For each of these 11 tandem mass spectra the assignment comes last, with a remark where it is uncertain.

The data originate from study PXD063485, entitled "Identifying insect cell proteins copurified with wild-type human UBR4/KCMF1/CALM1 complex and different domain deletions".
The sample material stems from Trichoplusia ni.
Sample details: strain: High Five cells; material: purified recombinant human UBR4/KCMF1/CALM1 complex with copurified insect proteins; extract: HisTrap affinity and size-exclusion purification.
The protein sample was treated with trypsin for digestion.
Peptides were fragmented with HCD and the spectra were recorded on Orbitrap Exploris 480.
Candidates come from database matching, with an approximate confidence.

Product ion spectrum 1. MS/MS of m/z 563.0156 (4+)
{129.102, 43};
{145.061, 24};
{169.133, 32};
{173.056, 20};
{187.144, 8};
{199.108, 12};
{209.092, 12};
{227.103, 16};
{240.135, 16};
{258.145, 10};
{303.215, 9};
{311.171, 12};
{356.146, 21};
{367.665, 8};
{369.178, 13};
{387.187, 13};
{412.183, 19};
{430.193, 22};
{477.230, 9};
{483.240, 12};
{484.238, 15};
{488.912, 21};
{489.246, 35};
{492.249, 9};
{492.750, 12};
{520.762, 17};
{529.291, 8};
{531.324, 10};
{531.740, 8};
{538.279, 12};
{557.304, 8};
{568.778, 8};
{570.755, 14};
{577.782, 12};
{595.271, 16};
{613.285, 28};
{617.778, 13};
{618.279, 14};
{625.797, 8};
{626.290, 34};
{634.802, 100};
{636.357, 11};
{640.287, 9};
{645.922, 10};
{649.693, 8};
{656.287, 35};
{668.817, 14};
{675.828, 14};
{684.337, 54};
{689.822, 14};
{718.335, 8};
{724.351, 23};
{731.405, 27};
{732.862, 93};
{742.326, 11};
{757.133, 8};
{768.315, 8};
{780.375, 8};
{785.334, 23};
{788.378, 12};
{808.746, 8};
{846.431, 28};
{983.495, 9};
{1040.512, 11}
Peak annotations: none made
Peptide call: unassigned

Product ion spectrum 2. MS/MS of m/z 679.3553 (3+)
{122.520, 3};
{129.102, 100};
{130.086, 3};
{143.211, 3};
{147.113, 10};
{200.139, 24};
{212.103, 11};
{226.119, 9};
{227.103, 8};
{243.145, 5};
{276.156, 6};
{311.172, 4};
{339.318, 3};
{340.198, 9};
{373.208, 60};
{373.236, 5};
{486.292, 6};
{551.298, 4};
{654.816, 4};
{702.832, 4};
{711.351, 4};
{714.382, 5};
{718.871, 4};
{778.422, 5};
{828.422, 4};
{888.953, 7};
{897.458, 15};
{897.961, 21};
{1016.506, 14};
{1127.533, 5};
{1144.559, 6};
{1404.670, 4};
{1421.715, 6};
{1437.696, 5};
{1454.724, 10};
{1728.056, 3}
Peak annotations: 129.102 -> y1-H2O; 130.086 -> y1-NH3; 147.113 -> y1; 212.103 -> int. PN; 226.119 -> b2-NH3; 227.103 -> int. PE; 243.145 -> b2; 276.156 -> y2; 311.172 -> int. PNV; 340.198 -> b3; 373.208 -> y3; 486.292 -> y4; 551.298 -> int. PNKPN; 714.382 -> y6; 718.871 -> b13++; 828.422 -> y7; 888.953 -> y16-NH3++; 897.458 -> y16++; 897.961 -> y16++ isotope; 1016.506 -> y9; 1127.533 -> y10-NH3; 1144.559 -> y10; 1437.696 -> y13-NH3; 1454.724 -> y13
Peptide call: [Carbamyl]-AKPNKPNVQSTNNNIPEK
Confidence: strong, 85%
Formula: C85H142N28O30; Cleavages seen: 12 of 17; Residues the ladder does not order: A1-K2, N4-K5, P6-V8, S10-T11

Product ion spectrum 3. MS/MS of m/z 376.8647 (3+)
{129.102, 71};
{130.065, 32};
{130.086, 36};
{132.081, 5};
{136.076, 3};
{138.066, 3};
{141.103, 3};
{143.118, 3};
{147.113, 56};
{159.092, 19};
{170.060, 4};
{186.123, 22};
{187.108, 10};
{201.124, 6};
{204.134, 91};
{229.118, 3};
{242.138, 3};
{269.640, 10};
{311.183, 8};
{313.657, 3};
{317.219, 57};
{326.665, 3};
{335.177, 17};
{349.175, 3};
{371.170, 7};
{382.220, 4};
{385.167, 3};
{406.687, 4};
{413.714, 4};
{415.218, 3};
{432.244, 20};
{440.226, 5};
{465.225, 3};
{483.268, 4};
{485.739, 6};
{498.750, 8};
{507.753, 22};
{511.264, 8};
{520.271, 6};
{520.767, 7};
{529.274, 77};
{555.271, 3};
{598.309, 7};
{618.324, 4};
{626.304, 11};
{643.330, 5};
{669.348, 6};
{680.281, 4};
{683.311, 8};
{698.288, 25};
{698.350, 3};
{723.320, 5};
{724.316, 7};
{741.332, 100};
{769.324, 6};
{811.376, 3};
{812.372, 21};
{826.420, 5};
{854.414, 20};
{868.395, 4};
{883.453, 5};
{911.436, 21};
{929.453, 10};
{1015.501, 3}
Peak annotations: 129.102 -> y1-H2O; 130.086 -> y1-NH3; 147.113 -> y1; 159.092 -> W immonium; 186.123 -> y2-H2O; 187.108 -> y2-NH3; 201.124 -> int. DL-CO; 204.134 -> y2; 229.118 -> int. DL; 311.183 -> int. AT[Dehydrated]R; 317.219 -> y3; 349.175 -> b6++; 382.220 -> b4; 406.687 -> b7++; 415.218 -> y4-NH3; 432.244 -> y4; 440.226 -> int. AT[Dehydrated]RE; 483.268 -> a5; 511.264 -> b5; 520.271 -> y9-H2O++; 520.767 -> y9-H2O++ isotope; 529.274 -> y9++; 555.271 -> int. T[Dehydrated]REW; 618.324 -> y5; 812.372 -> b7
Peptide call: AAT[Dehydrated]REWDLGK
Confidence: moderate, 75%
Other candidates: AATRE[Dehydrated]WDLGK [very weak, 15%]
The peaks do not settle the modification site.

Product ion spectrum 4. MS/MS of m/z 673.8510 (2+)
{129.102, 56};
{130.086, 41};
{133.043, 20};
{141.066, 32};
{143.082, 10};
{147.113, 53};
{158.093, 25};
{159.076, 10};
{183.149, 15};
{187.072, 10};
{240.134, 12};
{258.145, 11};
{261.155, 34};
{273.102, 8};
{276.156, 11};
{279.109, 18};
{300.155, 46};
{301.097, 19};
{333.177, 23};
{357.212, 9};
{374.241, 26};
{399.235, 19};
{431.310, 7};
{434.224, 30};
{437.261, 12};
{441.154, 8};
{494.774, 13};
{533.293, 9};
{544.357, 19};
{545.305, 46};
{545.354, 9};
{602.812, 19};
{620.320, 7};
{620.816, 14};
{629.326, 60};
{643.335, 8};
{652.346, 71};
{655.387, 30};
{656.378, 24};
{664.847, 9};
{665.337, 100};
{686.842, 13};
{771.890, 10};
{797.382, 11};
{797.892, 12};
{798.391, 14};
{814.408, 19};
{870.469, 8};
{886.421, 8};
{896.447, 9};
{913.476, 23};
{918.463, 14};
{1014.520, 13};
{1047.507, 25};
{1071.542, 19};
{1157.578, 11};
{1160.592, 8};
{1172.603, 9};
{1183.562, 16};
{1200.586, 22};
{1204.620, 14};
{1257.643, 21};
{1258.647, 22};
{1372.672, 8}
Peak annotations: 129.102 -> y1-H2O; 130.086 -> y1-NH3; 143.082 -> b1; 147.113 -> y1; 258.145 -> y2-H2O; 276.156 -> y2; 333.177 -> y3; 434.224 -> y4; 437.261 -> y8++; 494.774 -> y9++; 533.293 -> y5; 602.812 -> y11++; 664.847 -> prec-H2O++; 665.337 -> prec-NH3++; 797.382 -> b7-NH3; 814.408 -> b7; 896.447 -> b8-NH3; 913.476 -> b8; 1014.520 -> b9; 1071.542 -> b10; 1183.562 -> b11-NH3; 1200.586 -> b11; 1204.620 -> y11
Peptide call: [Carbamyl]-VSEDRLAVTGEK
Confidence: strong, 90%
Formula: C55H95N17O22; Cleavages seen: 8 of 11; Residues the ladder does not order: S2-E3, R5-A7

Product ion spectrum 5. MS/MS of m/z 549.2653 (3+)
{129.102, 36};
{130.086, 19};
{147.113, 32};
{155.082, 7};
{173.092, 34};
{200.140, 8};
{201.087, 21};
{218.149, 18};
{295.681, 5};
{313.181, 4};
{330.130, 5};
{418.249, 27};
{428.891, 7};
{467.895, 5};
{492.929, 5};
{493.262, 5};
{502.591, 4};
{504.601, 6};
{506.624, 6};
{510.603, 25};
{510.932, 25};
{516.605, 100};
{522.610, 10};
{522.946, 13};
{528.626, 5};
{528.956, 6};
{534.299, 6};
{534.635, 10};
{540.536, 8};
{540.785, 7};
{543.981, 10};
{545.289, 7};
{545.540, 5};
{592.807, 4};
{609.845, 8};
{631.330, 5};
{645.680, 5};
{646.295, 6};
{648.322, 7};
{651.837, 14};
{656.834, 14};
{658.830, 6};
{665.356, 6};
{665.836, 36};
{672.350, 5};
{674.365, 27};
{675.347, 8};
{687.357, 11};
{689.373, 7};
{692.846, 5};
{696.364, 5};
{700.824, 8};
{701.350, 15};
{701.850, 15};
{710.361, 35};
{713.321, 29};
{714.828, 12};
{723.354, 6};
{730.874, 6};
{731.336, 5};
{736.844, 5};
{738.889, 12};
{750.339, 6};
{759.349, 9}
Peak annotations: 129.102 -> y1-H2O; 130.086 -> y1-NH3; 147.113 -> y1; 173.092 -> a2; 200.140 -> y2-H2O; 201.087 -> b2; 218.149 -> y2; 313.181 -> y5++; 330.130 -> b3; 418.249 -> y7++; 516.605 -> prec-H3PO4+++; 609.845 -> y11-H3PO4++; 646.295 -> b11++; 658.830 -> y11++; 665.836 -> b12-H3PO4++; 674.365 -> y12-H3PO4++; 701.350 -> b13-H3PO4++; 701.850 -> b13-H3PO4++ isotope; 713.321 -> b7-H3PO4; 714.828 -> b12++; 723.354 -> y12++; 738.889 -> y13-H3PO4++; 750.339 -> b13++
Peptide call: AEEARSS[Phospho]PLRNHAK
Confidence: moderate, 75%
Other candidates: AEEARS[Phospho]SPLRNHAK [very weak, 25%]
The peaks do not settle the modification site.

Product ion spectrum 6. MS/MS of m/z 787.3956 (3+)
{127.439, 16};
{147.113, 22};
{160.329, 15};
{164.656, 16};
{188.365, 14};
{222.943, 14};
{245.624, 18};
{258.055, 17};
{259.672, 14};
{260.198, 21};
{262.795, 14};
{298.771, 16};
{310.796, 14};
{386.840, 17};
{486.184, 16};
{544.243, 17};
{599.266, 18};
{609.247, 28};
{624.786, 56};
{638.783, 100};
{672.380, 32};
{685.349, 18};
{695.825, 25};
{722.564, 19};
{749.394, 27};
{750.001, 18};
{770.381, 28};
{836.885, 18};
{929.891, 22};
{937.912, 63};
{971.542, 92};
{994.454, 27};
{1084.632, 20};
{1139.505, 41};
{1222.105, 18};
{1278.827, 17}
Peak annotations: 147.113 -> y1; 260.198 -> y2; 486.184 -> int. PDASD; 599.266 -> int. PDASDL; 609.247 -> b4; 638.783 -> b10++; 836.885 -> b14++; 937.912 -> b16++; 971.542 -> y9; 994.454 -> b17++; 1084.632 -> y10; 1139.505 -> b9
Peptide call: [Carbamyl]-RMYDIC[Carbamidomethyl]LSGHLPDASDLLLK
Confidence: very weak, 35%

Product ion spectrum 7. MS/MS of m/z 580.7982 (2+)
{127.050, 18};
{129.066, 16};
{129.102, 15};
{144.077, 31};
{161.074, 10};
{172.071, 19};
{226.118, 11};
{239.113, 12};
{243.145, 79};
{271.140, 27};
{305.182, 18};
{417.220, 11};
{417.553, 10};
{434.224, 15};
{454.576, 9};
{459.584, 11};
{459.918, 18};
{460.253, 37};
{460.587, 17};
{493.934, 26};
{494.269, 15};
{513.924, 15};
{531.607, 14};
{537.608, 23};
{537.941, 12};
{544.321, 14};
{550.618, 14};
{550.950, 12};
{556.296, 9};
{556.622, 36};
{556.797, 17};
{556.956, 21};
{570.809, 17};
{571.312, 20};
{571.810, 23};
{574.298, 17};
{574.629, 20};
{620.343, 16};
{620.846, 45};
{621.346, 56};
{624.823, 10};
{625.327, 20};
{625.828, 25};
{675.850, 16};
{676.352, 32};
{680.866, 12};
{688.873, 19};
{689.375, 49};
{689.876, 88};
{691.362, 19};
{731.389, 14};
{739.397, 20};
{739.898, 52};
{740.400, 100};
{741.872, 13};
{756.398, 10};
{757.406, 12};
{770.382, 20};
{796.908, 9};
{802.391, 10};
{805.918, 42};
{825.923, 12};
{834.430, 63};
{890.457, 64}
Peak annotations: 129.102 -> y1-H2O; 144.077 -> a1; 172.071 -> b1; 243.145 -> a2; 271.140 -> b2; 305.182 -> y3; 434.224 -> y4; 691.362 -> y7; 802.391 -> y8-NH3; 890.457 -> y9
Peptide call: [Carbamidomethyl]-NVAQSAVETGK
Confidence: moderate, 65%

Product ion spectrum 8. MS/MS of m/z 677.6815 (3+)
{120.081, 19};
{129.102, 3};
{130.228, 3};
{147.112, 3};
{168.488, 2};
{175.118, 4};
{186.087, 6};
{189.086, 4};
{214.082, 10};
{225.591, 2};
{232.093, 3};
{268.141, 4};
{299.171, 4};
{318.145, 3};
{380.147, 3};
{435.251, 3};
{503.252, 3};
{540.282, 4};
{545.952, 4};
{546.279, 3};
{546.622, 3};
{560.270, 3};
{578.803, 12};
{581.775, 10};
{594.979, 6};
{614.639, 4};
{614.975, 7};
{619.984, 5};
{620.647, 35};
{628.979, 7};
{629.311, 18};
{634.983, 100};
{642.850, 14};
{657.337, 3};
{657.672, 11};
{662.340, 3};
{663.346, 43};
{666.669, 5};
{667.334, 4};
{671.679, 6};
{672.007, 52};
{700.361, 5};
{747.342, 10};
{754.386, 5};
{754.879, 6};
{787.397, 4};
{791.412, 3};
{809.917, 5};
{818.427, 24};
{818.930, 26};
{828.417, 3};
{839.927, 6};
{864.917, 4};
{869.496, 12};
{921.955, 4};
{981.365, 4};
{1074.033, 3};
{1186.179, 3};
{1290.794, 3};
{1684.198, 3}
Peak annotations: 120.081 -> F immonium; 129.102 -> y1-H2O; 147.112 -> y1; 214.082 -> b2-H2O; 232.093 -> b2; 435.251 -> y7++; 581.775 -> b9++; 642.850 -> y10++; 671.679 -> prec-H2O+++; 672.007 -> prec-NH3+++; 700.361 -> y11++; 747.342 -> b6; 818.427 -> y13-NH3++; 818.930 -> y13-NH3++ isotope; 864.917 -> b14++; 869.496 -> y7
Peptide call: [Carbamyl]-STFPRDMQRPQNVQRK
Confidence: very weak, 35%

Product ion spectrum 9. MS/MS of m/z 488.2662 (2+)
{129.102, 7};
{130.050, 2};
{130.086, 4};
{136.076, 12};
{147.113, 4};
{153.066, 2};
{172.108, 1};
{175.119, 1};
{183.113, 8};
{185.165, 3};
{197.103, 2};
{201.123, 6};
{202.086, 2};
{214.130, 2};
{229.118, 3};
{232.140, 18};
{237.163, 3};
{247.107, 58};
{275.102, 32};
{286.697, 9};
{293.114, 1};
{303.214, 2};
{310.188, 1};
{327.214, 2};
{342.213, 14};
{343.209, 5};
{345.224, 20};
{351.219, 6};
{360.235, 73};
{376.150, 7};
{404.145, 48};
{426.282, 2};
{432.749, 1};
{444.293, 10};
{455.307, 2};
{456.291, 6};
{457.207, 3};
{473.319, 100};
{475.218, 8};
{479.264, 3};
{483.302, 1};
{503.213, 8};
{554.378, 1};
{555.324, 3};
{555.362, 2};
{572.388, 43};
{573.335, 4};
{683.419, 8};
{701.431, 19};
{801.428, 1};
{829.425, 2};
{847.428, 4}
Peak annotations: none made
Peptide call: unidentified

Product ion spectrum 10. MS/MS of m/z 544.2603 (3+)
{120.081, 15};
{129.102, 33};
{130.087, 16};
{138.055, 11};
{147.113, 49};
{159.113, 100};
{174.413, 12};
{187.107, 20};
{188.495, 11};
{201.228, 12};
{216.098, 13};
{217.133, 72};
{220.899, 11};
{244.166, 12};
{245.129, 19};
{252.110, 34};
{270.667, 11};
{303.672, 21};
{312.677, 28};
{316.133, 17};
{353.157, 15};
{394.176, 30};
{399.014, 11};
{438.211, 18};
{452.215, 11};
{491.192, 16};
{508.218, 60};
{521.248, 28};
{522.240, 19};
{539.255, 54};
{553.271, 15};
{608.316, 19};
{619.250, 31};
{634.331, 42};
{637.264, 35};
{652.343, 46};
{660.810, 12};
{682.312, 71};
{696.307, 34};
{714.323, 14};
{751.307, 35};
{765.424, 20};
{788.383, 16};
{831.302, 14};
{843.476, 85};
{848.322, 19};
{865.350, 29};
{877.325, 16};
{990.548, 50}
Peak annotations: 129.102 -> y1-H2O; 130.087 -> y1-NH3; 147.113 -> y1; 159.113 -> a2; 187.107 -> b2; 252.110 -> int. NH; 353.157 -> int. NHT; 394.176 -> y3; 438.211 -> b4; 491.192 -> y4-NH3; 508.218 -> y4; 521.248 -> b5-H2O; 522.240 -> b5-NH3; 539.255 -> b5; 553.271 -> b10-NH3++; 619.250 -> y5-H2O; 634.331 -> b6-H2O; 637.264 -> y5; 652.343 -> b6; 751.307 -> y6; 765.424 -> b7; 848.322 -> y7-NH3; 865.350 -> y7
Peptide call: SVNHTLLNNENC[Carbamidomethyl]SK picked at isotope +1
Confidence: very strong, 99%
Formula: C65H108N22O25S; Cleavages seen: 10 of 13; Residues the ladder does not order: S1-V2, N3-H4, C12-S13

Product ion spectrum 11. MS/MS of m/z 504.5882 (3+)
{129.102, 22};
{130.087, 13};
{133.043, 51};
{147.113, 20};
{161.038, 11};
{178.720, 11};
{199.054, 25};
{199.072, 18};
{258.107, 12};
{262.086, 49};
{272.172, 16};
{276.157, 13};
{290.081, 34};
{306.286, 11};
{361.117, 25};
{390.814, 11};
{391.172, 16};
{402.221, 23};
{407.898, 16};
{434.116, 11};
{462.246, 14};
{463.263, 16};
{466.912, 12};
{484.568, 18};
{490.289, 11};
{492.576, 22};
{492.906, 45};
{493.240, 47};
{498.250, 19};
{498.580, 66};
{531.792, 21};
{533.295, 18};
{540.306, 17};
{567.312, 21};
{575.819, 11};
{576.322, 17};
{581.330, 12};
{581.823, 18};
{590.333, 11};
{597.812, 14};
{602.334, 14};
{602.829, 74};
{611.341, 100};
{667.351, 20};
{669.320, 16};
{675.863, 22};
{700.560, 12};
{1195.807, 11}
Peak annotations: 133.043 -> a1; 262.086 -> a2; 272.172 -> y2; 290.081 -> b2; 361.117 -> b3; 407.898 -> y10+++; 463.263 -> y7-NH3++; 498.250 -> prec-H2O+++; 498.580 -> prec-NH3+++; 531.792 -> y8-NH3++; 540.306 -> y8++; 567.312 -> y9-NH3++; 575.819 -> y9++; 576.322 -> y9++ isotope; 602.829 -> y10-NH3++; 611.341 -> y10++; 667.351 -> y11-NH3++; 675.863 -> y11++
Peptide call: C[Carbamidomethyl]EAAHLMRRNPR picked at isotope +1
Confidence: strong, 85%
Formula: C60H103N25O17S2; Cleavages seen: 5 of 11; Residues the ladder does not order: H5-N10, P11-R12